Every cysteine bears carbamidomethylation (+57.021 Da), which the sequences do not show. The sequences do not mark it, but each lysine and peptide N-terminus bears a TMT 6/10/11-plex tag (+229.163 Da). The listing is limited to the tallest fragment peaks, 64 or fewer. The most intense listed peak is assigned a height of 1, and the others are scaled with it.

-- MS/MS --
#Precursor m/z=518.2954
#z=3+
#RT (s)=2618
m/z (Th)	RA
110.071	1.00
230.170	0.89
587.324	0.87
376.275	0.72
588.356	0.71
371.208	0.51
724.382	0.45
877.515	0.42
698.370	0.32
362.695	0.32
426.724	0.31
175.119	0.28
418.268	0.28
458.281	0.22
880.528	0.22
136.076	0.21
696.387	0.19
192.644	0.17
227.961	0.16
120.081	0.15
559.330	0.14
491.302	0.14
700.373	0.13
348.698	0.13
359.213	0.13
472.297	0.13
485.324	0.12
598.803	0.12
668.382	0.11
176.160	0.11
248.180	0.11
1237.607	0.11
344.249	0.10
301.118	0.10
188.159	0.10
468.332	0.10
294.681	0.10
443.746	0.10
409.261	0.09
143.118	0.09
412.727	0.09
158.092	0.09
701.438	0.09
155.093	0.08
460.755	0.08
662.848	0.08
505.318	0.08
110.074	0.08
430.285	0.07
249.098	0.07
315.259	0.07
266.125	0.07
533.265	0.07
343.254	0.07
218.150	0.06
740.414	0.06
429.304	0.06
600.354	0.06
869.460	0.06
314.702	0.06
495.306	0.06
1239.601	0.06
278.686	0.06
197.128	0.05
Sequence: EVEHQLPDK
P(correct): 0.99
Alternative assignments: none close
Modifications: only the fixed ones
Formula: C63[13C]8H115N15[15N]2O21
Calculated mass: 1551.8663 Da
Matched intensity: 52%
Bond coverage: 8 of 8
Organism: Drosophila melanogaster
Precursor neutral mass: 1551.864 Da
Labelled peaks: [(376.275, "y1"), (491.302, "y2"), (588.356, "y3"), (294.681, "y3^2"), (701.438, "y4"), (359.213, "b1"), (458.281, "b2"), (587.324, "b3"), (724.382, "b4"), (362.695, "b4^2"), (426.724, "b5^2"), (430.285, "a2"), (559.330, "a3"), (696.387, "a4"), (266.125, "HQ internal"), (110.071, "imm H"), (230.170, "tag ion")]

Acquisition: The sample analysed here came from Drosophila melanogaster. Enzyme used for proteolysis: trypsin. Instrument used: Orbitrap Fusion. Fragmentation used: HCD.